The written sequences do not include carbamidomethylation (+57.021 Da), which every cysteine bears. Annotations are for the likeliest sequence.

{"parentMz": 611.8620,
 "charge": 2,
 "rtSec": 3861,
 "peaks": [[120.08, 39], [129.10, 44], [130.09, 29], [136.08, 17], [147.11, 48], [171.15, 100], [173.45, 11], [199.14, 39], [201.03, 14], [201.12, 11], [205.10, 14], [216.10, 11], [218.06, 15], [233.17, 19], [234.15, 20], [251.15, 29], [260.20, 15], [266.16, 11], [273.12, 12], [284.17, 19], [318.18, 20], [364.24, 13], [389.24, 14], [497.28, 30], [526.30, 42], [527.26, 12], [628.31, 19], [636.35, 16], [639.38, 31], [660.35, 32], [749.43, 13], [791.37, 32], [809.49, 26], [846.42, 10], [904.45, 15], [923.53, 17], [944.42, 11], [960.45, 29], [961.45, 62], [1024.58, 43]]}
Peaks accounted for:
129.10	y1-H2O+
130.09	y1-NH3+
147.11	y1+
171.15	a2+
199.14	b2+
273.12	internal TNG
364.24	internal IIH
389.24	y3+
526.30	y4+
639.38	y5+
809.49	y7+
923.53	y8+
1024.58	y9+
Peptide matches:
1) VVTNGIIHLEK: 98%
PTMs: none; Theoretical neutral mass: 1221.7081 Da; Share of listed intensity explained: 46%; Protein: Transcriptional regulator, DeoR family (lacR, D5RB96); Position in protein: 117-127; Species: Fusobacterium nucleatum; Order not shown by the fragments: G5-I6, L9-E10
Likely interfering peptide: FGIIYTGGEHK/2 at m/z 611.32, with b2+ 205.10, y2+ 284.17, b3+ 318.18, y5+ 527.26, y6+ 628.31, y7+ 791.37, y8+ 904.45

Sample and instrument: Biological source: Fusobacterium nucleatum subsp. nucleatum ATCC 23726. Sample conditions: strain: ATCC 23726; material: cells; genome: NZ_CP028109.1. For digestion, trypsin was used. The spectra come from Orbitrap Fusion, and fragmentation was by HCD.